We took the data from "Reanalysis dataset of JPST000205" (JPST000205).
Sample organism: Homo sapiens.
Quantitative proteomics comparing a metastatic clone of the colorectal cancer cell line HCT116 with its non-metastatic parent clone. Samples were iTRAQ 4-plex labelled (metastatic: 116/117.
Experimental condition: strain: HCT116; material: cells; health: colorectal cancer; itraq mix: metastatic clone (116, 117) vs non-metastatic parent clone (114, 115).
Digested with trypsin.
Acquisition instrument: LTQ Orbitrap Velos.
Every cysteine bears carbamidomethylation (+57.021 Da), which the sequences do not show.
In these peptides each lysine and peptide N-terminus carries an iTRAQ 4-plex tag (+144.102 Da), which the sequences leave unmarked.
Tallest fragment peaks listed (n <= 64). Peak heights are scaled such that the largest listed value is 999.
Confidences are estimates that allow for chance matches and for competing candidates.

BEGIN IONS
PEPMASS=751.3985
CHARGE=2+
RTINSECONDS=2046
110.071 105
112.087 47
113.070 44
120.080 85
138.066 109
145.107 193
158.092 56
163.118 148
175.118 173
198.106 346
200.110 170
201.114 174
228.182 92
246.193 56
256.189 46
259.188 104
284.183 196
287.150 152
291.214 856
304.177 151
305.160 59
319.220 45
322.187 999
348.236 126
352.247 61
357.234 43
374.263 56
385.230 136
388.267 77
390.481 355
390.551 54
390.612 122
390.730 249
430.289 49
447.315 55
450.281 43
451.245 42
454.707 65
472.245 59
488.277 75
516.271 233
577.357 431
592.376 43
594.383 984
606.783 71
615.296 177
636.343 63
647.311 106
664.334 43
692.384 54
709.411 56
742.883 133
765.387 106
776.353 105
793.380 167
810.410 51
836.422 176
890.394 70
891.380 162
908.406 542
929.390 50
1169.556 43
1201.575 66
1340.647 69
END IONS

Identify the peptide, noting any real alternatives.
RTMMEDFRK (prob. 0.99)

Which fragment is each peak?
112.087 → R-NH3 immonium
120.080 → F immonium
145.107 → whole tag
291.214 → y1
304.177 → FR internal
374.263 → a2
385.230 → b2-NH3
430.289 → y2-NH3
447.315 → y2
454.707 → b6++
516.271 → b3-NH3
577.357 → y3-NH3
594.383 → y3
636.343 → a4
647.311 → b4-NH3
664.334 → b4
692.384 → y4-NH3
709.411 → y4
742.883 → precursor-NH3++
765.387 → a5
776.353 → b5-NH3
793.380 → b5
890.394 → b6-H2O
891.380 → b6-NH3
908.406 → b6
1201.575 → y8